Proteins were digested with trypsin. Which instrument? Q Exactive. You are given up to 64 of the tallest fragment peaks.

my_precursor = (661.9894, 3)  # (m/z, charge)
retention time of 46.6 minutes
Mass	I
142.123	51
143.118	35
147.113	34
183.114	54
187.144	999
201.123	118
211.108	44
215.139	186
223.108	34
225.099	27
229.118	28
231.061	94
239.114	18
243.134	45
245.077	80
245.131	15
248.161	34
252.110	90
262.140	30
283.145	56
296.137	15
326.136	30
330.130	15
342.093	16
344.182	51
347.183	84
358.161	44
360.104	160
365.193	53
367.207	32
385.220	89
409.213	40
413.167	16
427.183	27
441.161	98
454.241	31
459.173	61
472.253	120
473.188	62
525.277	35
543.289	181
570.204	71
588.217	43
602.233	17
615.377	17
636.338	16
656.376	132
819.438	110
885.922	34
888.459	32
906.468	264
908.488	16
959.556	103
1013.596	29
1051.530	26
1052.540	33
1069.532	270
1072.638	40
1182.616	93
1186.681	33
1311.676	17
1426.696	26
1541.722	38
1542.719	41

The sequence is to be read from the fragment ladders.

The neutral mass is 1982.946 Da for the 3+ precursor at m/z 661.9894.

y ions: C-terminus first, starting mass water plus a proton (19.018):
y1 147.113: +128.095 = K
y2 248.161: +101.048 = T
y3 385.220: +137.059 = H
y4 472.253: +87.033 = S
y5 543.289: +71.036 = A
y6 656.376: +113.087 = L/I
y7 819.438: +163.062 = Y
y8 906.468: +87.030 = S
y9 1069.532: +163.064 = Y
y10 1182.616: +113.084 = L/I
y12 1426.696: +244.080 = a gap (could be D + E, or M(+15.99) + P, in either order)
y13 1541.722: +115.026 = D
Last y ion to whole peptide (MH+): 442.23 = residues left unassigned

Reading the b ions from the N-terminus, with a proton (1.007) as the start:
b2 215.139: +214.132 = a gap (could be L/I + T, in either order)
b3 344.182: +129.043 = E

From b 344.182, y 1541.722 and the neutral mass: 99.06 = V

Reading, N- to C-terminus: <gap 214.132>EVD<gap 244.080>LYSYLASHTK (unresolved stretches are given as masses). I and L are not distinguished.

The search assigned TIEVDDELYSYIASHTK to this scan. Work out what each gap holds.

- TI: calculated 214.132, observed 214.132
- DE: calculated 244.070, observed 244.080
The whole peptide comes to 1982.947 Da, against 1982.946 measured.

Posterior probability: 0.99
Ion assignments: 147.11 y1 | 248.16 y2 | 385.22 y3 | 472.25 y4 | 543.29 y5 | 656.38 y6 | 819.44 y7 | 906.47 y8 | 1069.53 y9 | 1182.62 y10 | 1426.70 y12 | 1541.72 y13 | 215.14 b2 | 344.18 b3 | 367.21 y3-H2O | 454.24 y4-H2O | 525.28 y5-H2O | 888.46 y8-H2O | 1051.53 y9-H2O | 187.14 a2 | 201.12 internal-EV-CO | 211.11 internal-EV-H2O | 225.10 internal-SH | 229.12 internal-EV | 231.06 internal-DD | 239.11 internal-HT | 243.13 internal-IE | 245.08 internal-DE | 296.14 internal-ASH | 330.13 internal-VDD | 342.09 internal-DDE-H2O | 358.16 internal-DEL | 360.10 internal-DDE | 459.17 internal-EVDD | 473.19 internal-DDEL | 1052.54 y9-H2O 13C | 1542.72 y13 13C